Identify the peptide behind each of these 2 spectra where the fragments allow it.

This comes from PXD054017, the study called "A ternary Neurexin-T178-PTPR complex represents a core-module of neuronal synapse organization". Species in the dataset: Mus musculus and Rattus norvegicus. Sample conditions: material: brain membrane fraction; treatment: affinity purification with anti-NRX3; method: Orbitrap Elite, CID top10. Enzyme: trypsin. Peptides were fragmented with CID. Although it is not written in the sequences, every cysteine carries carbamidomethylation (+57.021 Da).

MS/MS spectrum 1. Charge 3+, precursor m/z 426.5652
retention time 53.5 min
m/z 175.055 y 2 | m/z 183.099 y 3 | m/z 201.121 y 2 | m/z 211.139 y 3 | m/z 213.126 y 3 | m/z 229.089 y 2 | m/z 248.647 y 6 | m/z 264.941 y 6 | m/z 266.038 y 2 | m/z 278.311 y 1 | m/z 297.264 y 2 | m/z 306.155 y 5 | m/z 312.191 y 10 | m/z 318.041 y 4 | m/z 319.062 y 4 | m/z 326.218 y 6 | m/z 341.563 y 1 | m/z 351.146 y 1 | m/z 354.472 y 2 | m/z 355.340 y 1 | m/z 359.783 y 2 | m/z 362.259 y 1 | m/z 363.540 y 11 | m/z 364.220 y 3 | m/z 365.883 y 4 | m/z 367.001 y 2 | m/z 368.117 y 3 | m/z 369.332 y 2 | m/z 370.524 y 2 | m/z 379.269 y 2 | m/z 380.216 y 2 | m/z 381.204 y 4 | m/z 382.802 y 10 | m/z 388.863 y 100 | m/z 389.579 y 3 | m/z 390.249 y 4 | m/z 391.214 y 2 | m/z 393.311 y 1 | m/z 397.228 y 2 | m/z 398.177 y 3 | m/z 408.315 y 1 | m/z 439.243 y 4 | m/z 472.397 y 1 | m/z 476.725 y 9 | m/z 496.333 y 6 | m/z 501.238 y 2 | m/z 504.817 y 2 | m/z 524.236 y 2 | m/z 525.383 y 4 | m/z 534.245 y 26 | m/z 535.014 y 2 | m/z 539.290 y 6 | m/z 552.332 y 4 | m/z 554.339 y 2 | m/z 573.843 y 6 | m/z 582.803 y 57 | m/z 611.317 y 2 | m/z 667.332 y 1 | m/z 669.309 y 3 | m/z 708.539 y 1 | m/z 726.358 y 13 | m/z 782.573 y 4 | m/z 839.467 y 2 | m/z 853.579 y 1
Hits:
1) LPDLIN[Deamidated]DALHR (0.98)
Fragment assignments: 388.863 = y10^3+, 582.803 = y10^2+, 726.358 = y6, 248.647 = y4^2+, 306.155 = y5^2+, 552.332 = b5, 439.243 = b4, 213.126 = y3^2+, 211.139 = b2, 669.309 = internal PDLIN[Deamidated]D, 611.317 = y5, 839.467 = y7, 667.332 = b6

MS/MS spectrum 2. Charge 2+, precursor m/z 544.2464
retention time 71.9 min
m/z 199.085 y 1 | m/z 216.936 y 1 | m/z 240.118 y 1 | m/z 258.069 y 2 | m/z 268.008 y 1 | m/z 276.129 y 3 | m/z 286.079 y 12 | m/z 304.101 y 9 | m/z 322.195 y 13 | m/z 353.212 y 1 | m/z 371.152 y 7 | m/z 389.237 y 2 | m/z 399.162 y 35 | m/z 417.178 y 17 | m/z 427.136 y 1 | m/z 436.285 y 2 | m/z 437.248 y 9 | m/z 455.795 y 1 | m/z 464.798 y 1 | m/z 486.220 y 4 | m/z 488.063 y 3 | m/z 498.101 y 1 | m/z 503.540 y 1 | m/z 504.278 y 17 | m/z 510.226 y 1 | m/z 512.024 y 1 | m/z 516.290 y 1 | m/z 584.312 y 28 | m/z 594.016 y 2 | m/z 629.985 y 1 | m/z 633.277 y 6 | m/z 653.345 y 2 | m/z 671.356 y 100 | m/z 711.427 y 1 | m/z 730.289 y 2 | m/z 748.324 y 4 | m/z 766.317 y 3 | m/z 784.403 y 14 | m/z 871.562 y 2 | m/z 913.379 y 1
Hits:
1) [Formyl]-MGSISFDFR (0.70)
2) MGS[Formyl]ISFDFR (0.10)
These differ only in where the modification sits.
Fragment assignments (first sequence): 399.162 = b4-H2O, 417.178 = b4, 784.403 = y6, 322.195 = y2, 286.079 = b3-H2O, 304.101 = b3, 633.277 = b6-H2O, 748.324 = b7-H2O, 486.220 = b5-H2O, 766.317 = b7, 913.379 = b8